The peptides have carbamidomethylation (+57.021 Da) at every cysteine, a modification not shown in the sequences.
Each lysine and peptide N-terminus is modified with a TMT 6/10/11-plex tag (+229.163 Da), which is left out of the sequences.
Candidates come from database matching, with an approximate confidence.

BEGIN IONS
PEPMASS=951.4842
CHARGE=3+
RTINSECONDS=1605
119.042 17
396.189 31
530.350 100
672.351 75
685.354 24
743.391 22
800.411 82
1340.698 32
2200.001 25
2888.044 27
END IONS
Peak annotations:
ion	m/z
y3+	530.350
b7+	800.411
b5+	672.351
y12+	1340.698
P[+15.9949]GPQ internal	396.189
b6+	743.391
Call: GEQGAAGPP[+15.9949]GFQGLP[+15.9949]GPQGATGEPGK
Estimated confidence: outside chance
Alternatives: nothing close

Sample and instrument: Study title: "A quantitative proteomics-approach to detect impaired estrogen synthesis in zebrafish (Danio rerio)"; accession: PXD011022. Taxon: Danio rerio. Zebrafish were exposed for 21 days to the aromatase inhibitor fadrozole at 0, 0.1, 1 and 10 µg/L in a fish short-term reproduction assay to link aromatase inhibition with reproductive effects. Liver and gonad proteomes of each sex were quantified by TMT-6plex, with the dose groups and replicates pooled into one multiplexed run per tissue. Recorded for this sample: material: testis; time: 21 days exposure. The proteins had been digested by trypsin. Instrument | Q Exactive.